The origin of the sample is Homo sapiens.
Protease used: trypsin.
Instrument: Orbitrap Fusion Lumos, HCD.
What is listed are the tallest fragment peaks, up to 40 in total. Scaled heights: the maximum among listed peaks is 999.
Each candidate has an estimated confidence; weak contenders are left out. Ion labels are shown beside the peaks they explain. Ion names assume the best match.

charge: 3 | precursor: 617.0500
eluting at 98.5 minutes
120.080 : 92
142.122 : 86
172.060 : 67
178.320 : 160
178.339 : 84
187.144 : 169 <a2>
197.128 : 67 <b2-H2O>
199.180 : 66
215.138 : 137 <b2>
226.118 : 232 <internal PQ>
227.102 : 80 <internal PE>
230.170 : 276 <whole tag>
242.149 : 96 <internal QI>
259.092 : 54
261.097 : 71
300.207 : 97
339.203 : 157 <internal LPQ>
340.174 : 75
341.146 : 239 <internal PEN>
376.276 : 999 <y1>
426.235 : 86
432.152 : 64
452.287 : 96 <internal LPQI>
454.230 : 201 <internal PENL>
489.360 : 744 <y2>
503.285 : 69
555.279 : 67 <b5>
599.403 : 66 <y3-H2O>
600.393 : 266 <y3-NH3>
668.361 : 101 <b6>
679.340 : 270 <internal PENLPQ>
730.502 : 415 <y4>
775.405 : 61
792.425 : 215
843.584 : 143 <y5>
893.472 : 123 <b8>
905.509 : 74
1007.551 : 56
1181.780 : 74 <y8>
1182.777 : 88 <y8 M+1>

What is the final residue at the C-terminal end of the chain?
K = lysine.

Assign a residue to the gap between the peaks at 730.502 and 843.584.
For a gap of 113.082, the match is leucine or isoleucine (L/I), with residue mass 113.084.

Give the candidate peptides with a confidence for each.
ITPENLPQILLQLK(tmt)
Assignment confidence: high

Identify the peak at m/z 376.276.
The peak at m/z 376.276 comes from y1, that is, the last residue (K), charge 1+.

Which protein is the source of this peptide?
Matrin-3 (MATR3, P43243), residues 133 to 146.

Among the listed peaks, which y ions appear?
y1, y2, y4, y5 and y8.

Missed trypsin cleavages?
Missed cleavages: none.